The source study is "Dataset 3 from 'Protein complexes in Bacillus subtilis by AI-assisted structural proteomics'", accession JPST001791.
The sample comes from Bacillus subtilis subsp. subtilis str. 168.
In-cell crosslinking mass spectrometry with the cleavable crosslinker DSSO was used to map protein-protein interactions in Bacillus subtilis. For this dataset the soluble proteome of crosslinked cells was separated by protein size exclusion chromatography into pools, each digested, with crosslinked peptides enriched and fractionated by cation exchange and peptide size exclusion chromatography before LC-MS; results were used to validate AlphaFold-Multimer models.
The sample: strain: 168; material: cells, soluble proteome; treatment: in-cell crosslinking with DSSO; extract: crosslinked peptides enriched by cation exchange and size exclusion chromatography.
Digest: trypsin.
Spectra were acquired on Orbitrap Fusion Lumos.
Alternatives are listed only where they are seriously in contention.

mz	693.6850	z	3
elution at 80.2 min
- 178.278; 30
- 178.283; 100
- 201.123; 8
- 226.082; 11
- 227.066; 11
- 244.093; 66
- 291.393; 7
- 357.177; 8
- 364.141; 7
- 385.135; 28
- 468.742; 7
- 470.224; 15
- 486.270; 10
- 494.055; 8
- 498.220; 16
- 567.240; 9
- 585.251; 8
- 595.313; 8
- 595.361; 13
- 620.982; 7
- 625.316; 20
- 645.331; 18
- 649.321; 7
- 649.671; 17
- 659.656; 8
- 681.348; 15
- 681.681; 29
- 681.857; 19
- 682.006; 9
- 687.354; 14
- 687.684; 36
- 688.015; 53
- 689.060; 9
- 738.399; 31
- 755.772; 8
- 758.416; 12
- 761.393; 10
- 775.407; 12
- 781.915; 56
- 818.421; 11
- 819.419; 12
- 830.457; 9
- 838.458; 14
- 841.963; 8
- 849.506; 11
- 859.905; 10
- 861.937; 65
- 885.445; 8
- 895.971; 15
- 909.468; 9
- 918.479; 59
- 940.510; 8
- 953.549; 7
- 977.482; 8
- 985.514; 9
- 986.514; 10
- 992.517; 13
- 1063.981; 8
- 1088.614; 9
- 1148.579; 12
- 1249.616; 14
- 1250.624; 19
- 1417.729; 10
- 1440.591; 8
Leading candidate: DQLSAFHYHMLDFLLTK (0.90)
Modified residues: none; Formula: C97H143N23O26S; Calculated monoisotopic mass: 2078.0295 Da; Explained intensity: 33%; Cleavages seen: 6 of 16; Protein match: Uncharacterized protein YtrP (ytrP, O34325); Location: 7-23; Protein's organism: Bacillus subtilis; Measured neutral mass: 2078.033 Da
Identified fragments:
849.506,y7
1417.729,y11
818.421,y13(2+)
861.937,y14(2+)
918.479,y15(2+)
244.093,b2
357.177,b3
859.905,b14(2+)
909.468,y15-H2O(2+)
226.082,b2-H2O
227.066,b2-NH3
498.220,b5-NH3
687.684,prec-H2O(3+)
688.015,prec-H2O(3+) isotope